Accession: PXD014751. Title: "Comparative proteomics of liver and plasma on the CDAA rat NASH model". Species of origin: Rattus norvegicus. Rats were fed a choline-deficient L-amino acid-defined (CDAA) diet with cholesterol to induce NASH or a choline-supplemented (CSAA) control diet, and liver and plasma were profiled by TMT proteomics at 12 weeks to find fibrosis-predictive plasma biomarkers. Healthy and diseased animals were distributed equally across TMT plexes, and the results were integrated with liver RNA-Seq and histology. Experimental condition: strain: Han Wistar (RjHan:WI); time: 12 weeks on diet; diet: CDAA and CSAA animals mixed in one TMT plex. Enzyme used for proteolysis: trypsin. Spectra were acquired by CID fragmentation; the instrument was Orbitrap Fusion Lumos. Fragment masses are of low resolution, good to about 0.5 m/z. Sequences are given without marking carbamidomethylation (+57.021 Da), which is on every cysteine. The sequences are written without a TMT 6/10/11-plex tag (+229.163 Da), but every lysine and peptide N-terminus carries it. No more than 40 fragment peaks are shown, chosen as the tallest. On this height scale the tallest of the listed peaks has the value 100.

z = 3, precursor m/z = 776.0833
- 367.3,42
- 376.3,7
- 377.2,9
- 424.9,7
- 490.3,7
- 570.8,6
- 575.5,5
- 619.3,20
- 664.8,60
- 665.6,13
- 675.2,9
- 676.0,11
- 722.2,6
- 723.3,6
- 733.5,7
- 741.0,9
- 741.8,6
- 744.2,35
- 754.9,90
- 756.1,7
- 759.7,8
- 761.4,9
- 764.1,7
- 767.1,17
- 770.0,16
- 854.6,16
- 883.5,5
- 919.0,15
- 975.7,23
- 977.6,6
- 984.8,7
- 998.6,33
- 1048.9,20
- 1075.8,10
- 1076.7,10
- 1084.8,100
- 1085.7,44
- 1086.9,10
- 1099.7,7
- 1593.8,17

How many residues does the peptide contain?
It contains 13 residues.

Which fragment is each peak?
y2(2+) (367.3) | y1 (376.3) | b1 (377.2) | y3(2+) (424.9) | b2 (490.3) | y5(2+) (570.8) | b3 (619.3) | y7(2+) (664.8) | b9(2+) (675.2) | y8(2+) (722.2) | y2 (733.5) | y9-H2O(2+) (764.1) | precursor-H2O(3+) (770.0) | y10(2+) (854.6) | b5 (883.5) | y11(2+) (919.0) | y12(2+) (975.7) | y4 (977.6) | b6 (998.6) | b7 (1099.7) | b11 (1593.8)

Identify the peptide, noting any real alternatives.
FLEYTDTSYEDKK
Confidence in the match: 99%

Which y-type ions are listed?
y1, y2, y3, y4, y5, y7, y8, y10, y11 and y12.

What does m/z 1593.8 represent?
That peak, m/z 1593.8, is b11: the first 11 residues (FLEYTDTSYED), charge 1+.